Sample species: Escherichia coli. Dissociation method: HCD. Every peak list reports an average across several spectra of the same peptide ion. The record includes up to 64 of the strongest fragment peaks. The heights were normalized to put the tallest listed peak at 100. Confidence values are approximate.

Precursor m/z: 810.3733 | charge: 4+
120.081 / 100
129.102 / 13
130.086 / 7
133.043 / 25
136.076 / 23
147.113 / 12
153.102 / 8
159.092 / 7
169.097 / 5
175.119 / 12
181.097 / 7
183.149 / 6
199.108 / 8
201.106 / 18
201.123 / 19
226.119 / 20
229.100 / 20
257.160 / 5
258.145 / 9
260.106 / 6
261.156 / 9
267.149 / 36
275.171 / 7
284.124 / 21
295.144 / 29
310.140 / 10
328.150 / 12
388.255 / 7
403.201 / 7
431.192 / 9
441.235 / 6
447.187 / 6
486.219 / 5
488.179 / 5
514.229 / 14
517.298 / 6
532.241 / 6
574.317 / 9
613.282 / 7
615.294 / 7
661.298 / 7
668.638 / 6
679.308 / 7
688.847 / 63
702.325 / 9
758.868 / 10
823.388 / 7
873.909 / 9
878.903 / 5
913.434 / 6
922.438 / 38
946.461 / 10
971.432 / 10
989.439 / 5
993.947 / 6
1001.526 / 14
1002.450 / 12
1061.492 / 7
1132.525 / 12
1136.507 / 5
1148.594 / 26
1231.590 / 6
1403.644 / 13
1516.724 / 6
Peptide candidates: {"FFYPADFTFVC(cam)PTELGDVADHYEELQK": 0.99}
Modifications: carbamidomethylation on C11
Monoisotopic mass: 3237.4641 Da
Matched intensity: 68%
Source protein: Alkyl hydroperoxide reductase C (ahpC, P0AE08)
Residues whose order the peaks leave open: Y3-T8, G16-D17, H21-E23
Peak assignments:
120.081,Imm-F
129.102,y1-H2O
130.086,y1-NH3
133.043,Imm-C(cam)
136.076,Imm-Y
147.113,y1
169.097,internal PA
181.097,internal PT-H2O
199.108,internal PT
257.160,y2-H2O
258.145,y2-NH3
260.106,internal VC(cam)
267.149,a2
275.171,y2
284.124,internal PAD
295.144,b2
310.140,internal PTE-H2O
328.150,internal PTE
388.255,y3
431.192,internal PADF
441.235,internal PTEL
447.187,internal YPAD
488.179,internal C(cam)PTE
517.298,y4
532.241,internal PADFT
613.282,internal PTELGD
615.294,y16³⁺
668.638,y17³⁺
679.308,internal PADFTF
702.325,y12²⁺
758.868,y13²⁺
823.388,y14²⁺
873.909,y15²⁺
913.434,y16-H2O²⁺
922.438,y16²⁺
946.461,y7
971.432,b8-H2O
989.439,b8
993.947,y17-NH3²⁺
1002.450,y17²⁺
1061.492,y8
1132.525,y9
1136.507,b9
1231.590,y10
1403.644,y12
1516.724,y13